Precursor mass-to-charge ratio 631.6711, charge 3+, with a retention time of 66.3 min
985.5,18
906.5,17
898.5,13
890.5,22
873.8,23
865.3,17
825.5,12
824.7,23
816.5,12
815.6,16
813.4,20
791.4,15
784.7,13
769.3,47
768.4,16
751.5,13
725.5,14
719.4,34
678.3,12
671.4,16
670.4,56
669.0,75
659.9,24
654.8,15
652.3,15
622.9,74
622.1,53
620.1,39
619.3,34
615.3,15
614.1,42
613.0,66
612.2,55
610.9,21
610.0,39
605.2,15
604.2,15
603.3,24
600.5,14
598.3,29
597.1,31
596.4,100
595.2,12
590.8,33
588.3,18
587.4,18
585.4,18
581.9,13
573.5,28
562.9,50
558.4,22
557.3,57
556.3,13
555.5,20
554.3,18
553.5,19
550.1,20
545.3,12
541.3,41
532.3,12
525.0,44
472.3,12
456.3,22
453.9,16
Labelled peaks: 456.3 y4 | 557.3 y5 +T | 670.4 y6 +L | 898.5 y8 +DL | 562.9 y10^2 +PE | 769.3 b7 | 612.2 b11^2 | 669.0 b12^2 +L | 719.4 b13^2 +T | 558.4 y5 13C | 671.4 y6 13C
Leading candidate: GGFKDTYPEDLLTPVLK
Confidence: near certain
Molecular formula: C88H137N19O27
Matched intensity: 26%

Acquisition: For digestion, trypsin was used. How were the ions fragmented? By CID. Fragments were measured at unit resolution, so match them within 0.5 m/z.